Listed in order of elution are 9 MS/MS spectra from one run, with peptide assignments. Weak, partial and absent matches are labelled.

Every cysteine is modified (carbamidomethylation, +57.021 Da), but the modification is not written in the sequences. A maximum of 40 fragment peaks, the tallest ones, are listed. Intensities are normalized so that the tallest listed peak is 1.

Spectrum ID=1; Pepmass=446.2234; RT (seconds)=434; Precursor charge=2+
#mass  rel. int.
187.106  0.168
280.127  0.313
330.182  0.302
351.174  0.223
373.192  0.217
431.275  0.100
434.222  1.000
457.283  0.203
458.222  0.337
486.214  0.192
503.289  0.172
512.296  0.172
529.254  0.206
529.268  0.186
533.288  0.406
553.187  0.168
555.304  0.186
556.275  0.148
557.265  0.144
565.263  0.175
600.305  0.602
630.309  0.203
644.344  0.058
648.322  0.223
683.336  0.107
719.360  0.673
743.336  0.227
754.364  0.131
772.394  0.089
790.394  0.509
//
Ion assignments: y4 at 434.22, y5 at 533.29, y6 at 648.32, y7 at 719.36, y8 at 790.39, b5 at 458.22, b7 2+ at 351.17, b8 at 772.39, y6-H2O at 630.31, b7-H2O at 683.34, b8-H2O at 754.36
Candidate sequences:
* TAADVKDAT 99%

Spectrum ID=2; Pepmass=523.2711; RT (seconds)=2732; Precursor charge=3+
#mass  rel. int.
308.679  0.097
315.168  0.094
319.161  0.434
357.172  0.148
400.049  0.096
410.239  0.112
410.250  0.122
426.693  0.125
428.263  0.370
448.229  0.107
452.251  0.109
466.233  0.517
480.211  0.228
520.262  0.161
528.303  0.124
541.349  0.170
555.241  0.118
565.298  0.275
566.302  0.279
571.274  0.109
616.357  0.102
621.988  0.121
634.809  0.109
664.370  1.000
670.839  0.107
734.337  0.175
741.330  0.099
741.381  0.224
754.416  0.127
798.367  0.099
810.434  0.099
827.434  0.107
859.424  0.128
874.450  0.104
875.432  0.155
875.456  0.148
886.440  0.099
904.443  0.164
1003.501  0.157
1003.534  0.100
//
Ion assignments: y3 at 319.16, y4 at 466.23, y5 at 565.30, y6 at 664.37, y7 at 827.43, y9 2+ at 520.26, b7 at 741.38, b8 at 904.44, b9 at 1003.50, b4-H2O at 410.24, b8-H2O at 886.44
Candidate sequences:
* AVKETPDYVVFN[+0.9840]GK 85%

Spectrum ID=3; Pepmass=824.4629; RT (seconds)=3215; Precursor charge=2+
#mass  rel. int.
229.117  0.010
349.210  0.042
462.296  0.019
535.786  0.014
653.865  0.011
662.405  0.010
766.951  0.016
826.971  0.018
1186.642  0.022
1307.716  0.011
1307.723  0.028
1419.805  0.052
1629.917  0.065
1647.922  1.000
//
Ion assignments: y3 at 349.21, y4 at 462.30, y6 at 662.41, y12 2+ at 653.87, y13 at 1419.81, y14 2+ at 766.95, b2 at 229.12, b11 at 1186.64, precursor at 1647.92
Candidate sequences:
* DLINSSKDLTVLTTK 90%

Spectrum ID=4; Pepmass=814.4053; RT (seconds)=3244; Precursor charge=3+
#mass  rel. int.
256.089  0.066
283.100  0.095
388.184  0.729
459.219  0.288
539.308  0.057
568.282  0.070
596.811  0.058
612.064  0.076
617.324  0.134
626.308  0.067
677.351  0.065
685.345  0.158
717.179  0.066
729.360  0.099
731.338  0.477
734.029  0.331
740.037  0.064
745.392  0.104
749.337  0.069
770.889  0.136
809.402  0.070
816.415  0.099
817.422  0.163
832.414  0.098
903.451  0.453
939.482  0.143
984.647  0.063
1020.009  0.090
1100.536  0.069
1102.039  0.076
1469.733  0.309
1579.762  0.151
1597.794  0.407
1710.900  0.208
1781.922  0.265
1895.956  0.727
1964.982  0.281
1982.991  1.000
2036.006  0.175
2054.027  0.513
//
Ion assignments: y6 at 617.32, y7 at 745.39, y8 at 816.42, y9 at 903.45, y14 at 1469.73, y15 at 1597.79, y16 at 1710.90, y17 at 1781.92, y18 at 1895.96, y19 at 1964.98, y20 at 2036.01, b7 at 731.34, y15-H2O at 1579.76, y18-H2O 2+ at 939.48, b3-H2O at 388.18, b4-H2O at 459.22
Candidate sequences:
* ELYAS[-18.0106]NALQTTHNLSAQGNLGEK 30%
* ELYASNALQTT[-18.0106]HNLSAQGNLGEK 15%
* ELYASNALQT[-18.0106]THNLSAQGNLGEK 15%
* E[-18.0106]LYASNALQTTHNLSAQGNLGEK 5%

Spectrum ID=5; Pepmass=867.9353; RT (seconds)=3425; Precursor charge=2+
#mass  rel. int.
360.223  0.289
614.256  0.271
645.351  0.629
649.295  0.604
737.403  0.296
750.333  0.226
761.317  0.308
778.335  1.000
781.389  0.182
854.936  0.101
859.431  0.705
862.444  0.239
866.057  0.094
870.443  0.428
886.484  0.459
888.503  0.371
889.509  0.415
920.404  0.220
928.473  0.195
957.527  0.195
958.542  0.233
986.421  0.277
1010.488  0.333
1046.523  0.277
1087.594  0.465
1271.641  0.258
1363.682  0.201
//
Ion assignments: y6 at 645.35, y9 at 886.48, y10 at 957.53, y13 at 1363.68, b6 at 649.30, b7 at 778.34, b9 at 920.40, b7-NH3 at 761.32, a7 at 750.33, precursor-NH3 2+ at 859.43
Candidate sequences:
* TAQANYEAAVAQ[+0.9840]VAQAK 30%
* TAQANYEAAVAQVAQ[+0.9840]AK 30%

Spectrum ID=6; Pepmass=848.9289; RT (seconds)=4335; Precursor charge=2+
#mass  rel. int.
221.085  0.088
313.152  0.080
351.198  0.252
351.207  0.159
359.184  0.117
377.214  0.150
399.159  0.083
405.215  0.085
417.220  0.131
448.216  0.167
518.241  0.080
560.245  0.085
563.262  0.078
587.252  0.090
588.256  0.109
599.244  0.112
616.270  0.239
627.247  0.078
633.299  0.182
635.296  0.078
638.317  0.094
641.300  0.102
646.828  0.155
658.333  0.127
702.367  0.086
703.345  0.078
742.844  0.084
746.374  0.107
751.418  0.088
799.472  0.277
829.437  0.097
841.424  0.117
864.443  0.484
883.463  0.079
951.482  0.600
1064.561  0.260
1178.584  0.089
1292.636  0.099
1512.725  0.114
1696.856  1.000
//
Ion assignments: y3 at 351.21, y8 at 864.44, y9 at 951.48, y10 at 1064.56, y11 at 1178.58, y12 at 1292.64, y12 2+ at 646.83, y14 at 1512.73, b4 at 405.22, b6 at 633.30, b7 at 746.37, y12-NH3 2+ at 638.32, b6-NH3 at 616.27, precursor at 1696.86, LGYN internal at 448.22
Candidate sequences:
* ALGYNNLSN[+0.9840]GDLIGFK 80%

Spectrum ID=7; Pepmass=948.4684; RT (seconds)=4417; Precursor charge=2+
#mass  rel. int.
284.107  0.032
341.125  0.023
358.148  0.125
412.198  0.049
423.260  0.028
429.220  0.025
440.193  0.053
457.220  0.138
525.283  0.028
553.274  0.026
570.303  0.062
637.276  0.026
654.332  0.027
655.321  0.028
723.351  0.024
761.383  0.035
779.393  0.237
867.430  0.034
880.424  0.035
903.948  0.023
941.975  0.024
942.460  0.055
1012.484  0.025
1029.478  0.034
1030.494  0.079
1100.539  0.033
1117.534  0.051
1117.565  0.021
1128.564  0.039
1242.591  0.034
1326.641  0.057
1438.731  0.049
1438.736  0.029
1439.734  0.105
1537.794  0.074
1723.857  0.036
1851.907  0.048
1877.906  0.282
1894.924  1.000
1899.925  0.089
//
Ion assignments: y3 at 423.26, y7 at 779.39, y8 at 942.46, y9 at 1029.48, y10 at 1128.56, y12 at 1326.64, b3 at 358.15, b4 at 457.22, b5 at 570.30, b8 at 867.43, b10 at 1117.53, y7-H2O at 761.38, b3-NH3 at 341.13, b4-NH3 at 440.19, b5-NH3 at 553.27, b6-NH3 at 654.33
Candidate sequences:
* GNWVLTN[-17.0265]VSYPGSDYIK 35%
* GN[-17.0265]WVLTNVSYPGSDYIK 10%

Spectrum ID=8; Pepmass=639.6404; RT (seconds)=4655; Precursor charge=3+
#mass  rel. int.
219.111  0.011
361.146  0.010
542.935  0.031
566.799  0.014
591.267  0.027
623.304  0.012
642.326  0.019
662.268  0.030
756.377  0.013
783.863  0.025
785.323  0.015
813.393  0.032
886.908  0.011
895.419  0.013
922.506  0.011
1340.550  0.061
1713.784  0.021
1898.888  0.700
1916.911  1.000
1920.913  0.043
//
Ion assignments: y11 2+ at 566.80, y14 2+ at 756.38, y15 2+ at 813.39, b6 at 785.32, b12 at 1340.55, b15 at 1713.78, precursor at 1916.91
Candidate sequences:
* QYNLDLPNTAGDILFGK and a calcium ion in place of two protons (+37.947 Da), position not fixed by the fragments 40%

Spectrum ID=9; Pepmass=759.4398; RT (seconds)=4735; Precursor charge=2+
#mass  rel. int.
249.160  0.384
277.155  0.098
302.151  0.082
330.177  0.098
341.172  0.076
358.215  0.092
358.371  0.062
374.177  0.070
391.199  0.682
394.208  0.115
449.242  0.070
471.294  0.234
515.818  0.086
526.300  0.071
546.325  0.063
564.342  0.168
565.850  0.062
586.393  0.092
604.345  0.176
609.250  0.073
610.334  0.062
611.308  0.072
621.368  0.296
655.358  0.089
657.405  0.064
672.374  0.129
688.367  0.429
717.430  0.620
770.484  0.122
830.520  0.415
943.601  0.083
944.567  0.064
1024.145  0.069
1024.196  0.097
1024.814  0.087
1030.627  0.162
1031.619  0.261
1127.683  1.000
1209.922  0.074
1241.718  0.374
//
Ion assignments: y3 at 358.22, y4 at 471.29, y6 at 717.43, y7 at 830.52, y8 at 943.60, y9 at 1030.63, y9 2+ at 515.82, y10 at 1127.68, y10 2+ at 564.34, y11 at 1241.72, y11 2+ at 621.37, b2 at 277.16, b3 at 391.20, b6 at 688.37, b3-NH3 at 374.18, a2 at 249.16
Candidate sequences:
* YINPSLLFVINPK 99%

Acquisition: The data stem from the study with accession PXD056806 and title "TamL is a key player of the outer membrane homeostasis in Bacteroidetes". Taxon: Flavobacterium johnsoniae. Sample conditions: medium: CYE medium. Digestion enzyme: trypsin. Instrument for these spectra: timsTOF Pro.